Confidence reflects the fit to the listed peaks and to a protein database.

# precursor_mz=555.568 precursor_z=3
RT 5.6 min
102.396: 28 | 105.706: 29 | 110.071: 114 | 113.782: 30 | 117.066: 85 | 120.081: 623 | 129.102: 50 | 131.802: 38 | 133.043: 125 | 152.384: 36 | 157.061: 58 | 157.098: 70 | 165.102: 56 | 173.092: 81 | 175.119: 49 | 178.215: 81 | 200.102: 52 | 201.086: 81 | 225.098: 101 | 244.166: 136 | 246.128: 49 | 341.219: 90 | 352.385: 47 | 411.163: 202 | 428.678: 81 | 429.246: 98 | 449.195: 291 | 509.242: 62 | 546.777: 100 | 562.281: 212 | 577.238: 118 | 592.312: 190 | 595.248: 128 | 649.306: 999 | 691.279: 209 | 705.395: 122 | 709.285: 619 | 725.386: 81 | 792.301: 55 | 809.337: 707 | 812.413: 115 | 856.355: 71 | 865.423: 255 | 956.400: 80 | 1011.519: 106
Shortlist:
* HSEGPSNFC[+57.0215]SIC[+57.0215]NR (very high)
Modifications: carbamidomethylation on C9 and carbamidomethylation on C12
Elemental formula: C66H101N23O24S2
Calculated mass: 1663.6831 Da
Intensity explained: 68%
Bond coverage: 9 of 13
Residues the ladder does not order: H1-S2, E3-G4, P5-S6, C12-N13
Peak annotations:
ion	m/z
y1 +R	175.119
y3 +C[+57.0215]N	449.195
y4 +I	562.281
y5 +S	649.306
y6 +C[+57.0215]	809.337
y7 +F	956.400
b2 +HS	225.098
b4 +EG	411.163
b6 +PS	595.248
b7 +N	709.285
b8 +F	856.355
b8^2	428.678
y6-NH3	792.301
b6-H2O	577.238
b7-H2O	691.279
immonium H	110.071
immonium F	120.081
immonium C(cam)	133.043

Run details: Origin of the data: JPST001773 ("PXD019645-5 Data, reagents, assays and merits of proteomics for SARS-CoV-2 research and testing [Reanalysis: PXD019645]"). Digest: trypsin. Instrument of acquisition: Orbitrap Fusion Lumos.